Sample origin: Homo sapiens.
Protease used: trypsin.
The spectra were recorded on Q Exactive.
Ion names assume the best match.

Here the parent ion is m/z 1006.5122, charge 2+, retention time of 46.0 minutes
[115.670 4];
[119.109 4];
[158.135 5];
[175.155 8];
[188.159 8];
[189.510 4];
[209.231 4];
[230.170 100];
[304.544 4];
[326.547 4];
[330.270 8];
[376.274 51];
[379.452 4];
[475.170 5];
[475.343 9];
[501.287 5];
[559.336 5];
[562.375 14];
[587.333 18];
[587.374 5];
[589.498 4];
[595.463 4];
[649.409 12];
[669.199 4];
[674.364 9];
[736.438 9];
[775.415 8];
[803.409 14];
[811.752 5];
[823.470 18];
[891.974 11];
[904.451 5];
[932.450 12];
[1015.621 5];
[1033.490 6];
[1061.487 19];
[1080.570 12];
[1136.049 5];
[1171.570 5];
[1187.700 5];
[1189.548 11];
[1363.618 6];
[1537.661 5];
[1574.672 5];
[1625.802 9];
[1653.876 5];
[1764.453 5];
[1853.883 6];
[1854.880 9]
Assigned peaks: y1 376.274, y2 475.343, y3 562.375, y4 649.409, y5 736.438, y6 823.470, y8 1080.570, y12++ 891.974, b3 587.333, b4 674.364, b5 803.409, b6 932.450, b7 1061.487, b8 1189.548, b10 1363.618, a3 559.336, a5 775.415, a6 904.451, a7 1033.490, intact tag 230.170
Ranked matches:
#1 NDK[TMT6plex]SEEEQSSSSVK[TMT6plex], probability 99%
Precursor error: -0.6 ppm
Explained intensity: 70%
Bond coverage: 12 of 13
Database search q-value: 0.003
Observed mass: 2011.010 Da
Order not shown by the fragments: N1-D2